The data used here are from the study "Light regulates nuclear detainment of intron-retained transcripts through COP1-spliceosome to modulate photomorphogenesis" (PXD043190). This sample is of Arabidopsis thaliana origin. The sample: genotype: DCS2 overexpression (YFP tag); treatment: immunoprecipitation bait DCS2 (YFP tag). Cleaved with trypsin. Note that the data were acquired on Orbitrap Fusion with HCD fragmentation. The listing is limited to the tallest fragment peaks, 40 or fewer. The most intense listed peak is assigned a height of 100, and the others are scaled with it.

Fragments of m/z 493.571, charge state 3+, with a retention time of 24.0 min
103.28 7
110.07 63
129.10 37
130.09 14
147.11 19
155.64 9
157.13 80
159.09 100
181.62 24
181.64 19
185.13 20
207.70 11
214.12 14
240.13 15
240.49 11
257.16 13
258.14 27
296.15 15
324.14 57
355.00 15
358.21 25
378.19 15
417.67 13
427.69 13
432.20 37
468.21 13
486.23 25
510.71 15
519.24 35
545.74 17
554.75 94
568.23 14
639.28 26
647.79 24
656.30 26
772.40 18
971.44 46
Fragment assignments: y1 (147.11); y4 (519.24); y5 (656.30); y6(2+) (378.19); y8 (971.44); y8(2+) (486.23); y9(2+) (554.75); y10(2+) (647.79); y10(3+) (432.20); b2 (185.13); y1-18 (129.10); y1-17 (130.09); y2-18 (257.16); y2-17 (258.14); y9-18(2+) (545.74); a2 (157.13); int WH-28 (296.15); int WH (324.14); H immonium (110.07); W immonium (159.09)
Proposed peptide: ALWHSEVHDEQK - very high
Modifications: none
Molecular formula: C65H95N19O21
Calculated mass: 1477.6950 Da
Residues whose order the peaks leave open: A1-L2, S5-E6, D9-Q11